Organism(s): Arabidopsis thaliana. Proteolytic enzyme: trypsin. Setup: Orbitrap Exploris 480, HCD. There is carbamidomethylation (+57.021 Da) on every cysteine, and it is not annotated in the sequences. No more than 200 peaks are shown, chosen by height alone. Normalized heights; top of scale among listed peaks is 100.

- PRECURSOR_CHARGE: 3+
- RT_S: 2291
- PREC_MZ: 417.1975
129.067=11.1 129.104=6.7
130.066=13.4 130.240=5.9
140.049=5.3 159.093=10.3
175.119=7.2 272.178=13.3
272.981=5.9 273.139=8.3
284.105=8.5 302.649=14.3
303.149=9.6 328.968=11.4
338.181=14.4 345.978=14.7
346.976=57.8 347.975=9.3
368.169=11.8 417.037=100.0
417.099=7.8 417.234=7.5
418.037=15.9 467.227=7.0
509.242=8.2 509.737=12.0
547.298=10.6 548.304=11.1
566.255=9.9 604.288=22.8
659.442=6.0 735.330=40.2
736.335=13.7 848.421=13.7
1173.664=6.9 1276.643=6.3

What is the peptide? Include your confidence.
TNWIMHEYR
P(correct): 99%

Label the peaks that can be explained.
735.330 y5+, 604.288 y4+, 338.181 y2+, 302.649 y4++, 848.421 y6+, 736.335 y5+ isotope, 368.169 y5++, 159.093 imm W, 566.255 y8-NH3++, 303.149 y4++ isotope, 509.242 y7-NH3++, 175.119 y1+, 467.227 y3+

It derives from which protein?
NAC domain-containing protein 102 (NAC102, Q8H115), residues 165 to 173 (shared; other genes: 25).

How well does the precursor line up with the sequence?
With a calculated m/z of 417.1976, the error comes to -0.2 ppm.

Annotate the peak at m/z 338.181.
The ion at m/z 338.181 is y2+, corresponding to the last 2 residues (YR), charge 1+.